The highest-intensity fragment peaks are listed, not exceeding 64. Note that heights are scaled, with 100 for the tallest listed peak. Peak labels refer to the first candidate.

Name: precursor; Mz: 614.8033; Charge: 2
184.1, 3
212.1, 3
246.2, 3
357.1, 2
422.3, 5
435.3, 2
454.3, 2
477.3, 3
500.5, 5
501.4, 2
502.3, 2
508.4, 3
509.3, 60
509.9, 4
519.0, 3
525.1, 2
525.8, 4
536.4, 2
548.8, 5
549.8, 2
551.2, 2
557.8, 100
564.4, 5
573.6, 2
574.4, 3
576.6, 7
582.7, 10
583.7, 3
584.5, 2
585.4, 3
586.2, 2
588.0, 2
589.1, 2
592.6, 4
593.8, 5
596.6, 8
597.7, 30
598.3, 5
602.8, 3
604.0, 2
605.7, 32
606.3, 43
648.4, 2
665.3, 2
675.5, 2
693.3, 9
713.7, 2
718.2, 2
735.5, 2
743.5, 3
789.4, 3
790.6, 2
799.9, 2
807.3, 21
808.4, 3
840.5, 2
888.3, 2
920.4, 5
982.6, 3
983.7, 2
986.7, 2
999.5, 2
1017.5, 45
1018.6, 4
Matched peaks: 435.3 y3 +M(+15.99)LR; 564.4 y4 +E; 693.3 y5 +E; 807.3 y6 +N; 920.4 y7 +I; 1017.5 y8 +P; 509.3 y8++; 557.8 y9++ +P; 212.1 b2 +NP; 422.3 b4 +PI; 536.4 b5 +N; 665.3 b6 +E; 789.4 y6-H2O; 999.5 y8-H2O; 184.1 a2; 605.7 prec-H2O++; 790.6 y6-H2O M+1; 808.4 y6 M+1; 1018.6 y8 M+1
Best hit: NPPINEEM(+15.99)LR
How sure: confident
Chemical formula: C51H85N15O18S
Error: +0.2 ppm
Explained intensity: 60%
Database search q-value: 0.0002
Taxon: Staphylococcus aureus

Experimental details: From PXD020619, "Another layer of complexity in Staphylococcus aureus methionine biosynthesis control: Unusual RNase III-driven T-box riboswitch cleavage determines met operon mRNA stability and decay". The specimen is from Staphylococcus aureus subsp. aureus str. Newman. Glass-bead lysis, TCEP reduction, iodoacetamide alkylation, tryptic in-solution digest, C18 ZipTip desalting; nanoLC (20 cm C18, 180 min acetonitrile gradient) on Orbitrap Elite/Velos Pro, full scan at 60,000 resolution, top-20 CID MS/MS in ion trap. Sample details: strain: Newman; material: cells; medium: chemically defined medium without methionine; treatment: methionine addition after methionine deprivation; dose: 10 mM methionine; time: 60 min after methionine addition; method: Orbitrap Elite, label-free. Digested with trypsin. Fragmentation technique: CID. Fragment masses are of low resolution, good to about 0.5 m/z.